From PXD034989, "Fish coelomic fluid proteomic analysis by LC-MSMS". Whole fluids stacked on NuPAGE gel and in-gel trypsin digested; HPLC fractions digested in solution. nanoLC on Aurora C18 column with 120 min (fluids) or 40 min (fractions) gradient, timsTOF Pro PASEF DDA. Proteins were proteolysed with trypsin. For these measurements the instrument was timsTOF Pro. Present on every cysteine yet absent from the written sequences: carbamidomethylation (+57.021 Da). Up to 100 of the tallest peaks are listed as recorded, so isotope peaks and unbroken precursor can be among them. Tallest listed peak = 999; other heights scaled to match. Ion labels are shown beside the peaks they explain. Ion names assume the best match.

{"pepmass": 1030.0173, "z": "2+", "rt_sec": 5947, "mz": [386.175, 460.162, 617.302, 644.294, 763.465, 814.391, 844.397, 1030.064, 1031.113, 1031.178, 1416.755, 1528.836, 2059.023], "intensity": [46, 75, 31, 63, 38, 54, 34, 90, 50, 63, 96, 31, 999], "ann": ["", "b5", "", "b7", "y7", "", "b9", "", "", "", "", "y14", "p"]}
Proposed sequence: TGDADAITVDAEHVYLAGLK (0.90)
Mods: none | Calculated mass: 2058.0269 Da | Intensity explained: 74% | Bonds covered: 5 of 19 | Observed mass: 2058.020 Da | Order taken from the database: T1-D5, T8-V9, D10-H13, V14-K20